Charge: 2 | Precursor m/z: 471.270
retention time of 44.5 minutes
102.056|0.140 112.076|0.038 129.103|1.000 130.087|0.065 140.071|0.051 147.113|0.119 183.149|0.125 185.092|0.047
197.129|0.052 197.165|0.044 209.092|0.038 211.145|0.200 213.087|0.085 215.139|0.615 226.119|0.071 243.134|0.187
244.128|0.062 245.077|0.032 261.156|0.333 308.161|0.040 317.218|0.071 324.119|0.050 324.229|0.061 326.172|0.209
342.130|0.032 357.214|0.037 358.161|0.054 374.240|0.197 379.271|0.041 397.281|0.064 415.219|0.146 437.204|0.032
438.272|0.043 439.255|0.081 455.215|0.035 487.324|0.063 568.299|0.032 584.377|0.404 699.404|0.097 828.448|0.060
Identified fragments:
ion	m/z
y1	147.113
y2	261.156
y3	374.240
y4	487.324
y5	584.377
y6	699.404
y7	828.448
b2	243.134
b3	358.161
b4	455.215
b5	568.299
y1-H2O	129.103
y1-NH3	130.087
y2-NH3	244.128
y3-NH3	357.214
b4-H2O	437.204
a2	215.139
PL-CO internal	183.149
DP-CO internal	185.092
PL internal	211.145
DP internal	213.087
ED internal	245.077
EDP-H2O internal	324.119
PLL internal	324.229
DPL internal	326.172
EDP internal	342.130
PLLN internal	438.272
DPLL internal	439.255
E immonium	102.056
Hits:
  LEDPLLNK (0.99)
Modified residues: none; Elemental formula: C42H72N10O14; Bonds covered: 7 of 7; Protein match: Complement C3 (C3, A0A9L0RG95); Species: Equus caballus; Residues whose order the peaks leave open: none

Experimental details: The sample derives from Equus caballus. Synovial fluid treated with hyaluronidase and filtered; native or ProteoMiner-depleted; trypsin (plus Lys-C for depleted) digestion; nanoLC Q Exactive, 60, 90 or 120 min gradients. Sample conditions: material: synovial fluid; extract: ProteoMiner depleted. Enzymatic digestion was performed using trypsin. Instrument for these spectra: Q Exactive.